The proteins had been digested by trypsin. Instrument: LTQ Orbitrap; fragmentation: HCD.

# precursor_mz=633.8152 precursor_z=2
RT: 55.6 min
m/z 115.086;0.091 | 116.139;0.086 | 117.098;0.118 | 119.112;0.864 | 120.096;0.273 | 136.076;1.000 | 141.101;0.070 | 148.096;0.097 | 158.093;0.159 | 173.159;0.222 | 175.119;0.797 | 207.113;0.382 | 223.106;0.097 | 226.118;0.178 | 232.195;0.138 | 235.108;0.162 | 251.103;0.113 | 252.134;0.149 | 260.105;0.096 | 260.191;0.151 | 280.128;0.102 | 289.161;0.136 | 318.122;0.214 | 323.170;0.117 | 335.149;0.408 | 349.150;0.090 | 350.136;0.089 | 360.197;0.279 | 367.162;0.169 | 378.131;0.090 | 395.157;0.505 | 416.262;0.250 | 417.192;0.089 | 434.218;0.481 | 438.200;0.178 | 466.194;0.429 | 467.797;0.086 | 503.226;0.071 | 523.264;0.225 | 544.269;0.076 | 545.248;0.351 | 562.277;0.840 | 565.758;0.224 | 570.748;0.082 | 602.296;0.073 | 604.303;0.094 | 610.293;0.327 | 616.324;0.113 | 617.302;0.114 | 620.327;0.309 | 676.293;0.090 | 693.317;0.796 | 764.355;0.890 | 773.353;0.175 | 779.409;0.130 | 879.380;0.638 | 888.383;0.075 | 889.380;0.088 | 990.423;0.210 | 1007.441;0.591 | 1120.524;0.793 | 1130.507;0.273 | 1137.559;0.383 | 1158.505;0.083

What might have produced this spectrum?
(+32.06)-NLQDAMQVC(+57.02)R
Reliability: 90%

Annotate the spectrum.
119.112: a1; 158.093: y1-NH3; 175.119: y1; 232.195: a2; 260.105: internal MQ; 260.191: b2; 318.122: y2-NH3; 335.149: y2; 417.192: y3-NH3; 434.218: y3; 544.269: y4-H2O; 545.248: y4-NH3; 562.277: y4; 676.293: y5-NH3; 693.317: y5; 764.355: y6; 879.380: y7; 1007.441: y8; 1120.524: y9

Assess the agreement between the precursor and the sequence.
Taking 633.8152 as the calculated m/z, the error equals 0.0 ppm.

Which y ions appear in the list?
y1, y2, y3, y4, y5, y6, y7, y8 and y9.

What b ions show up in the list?
b2.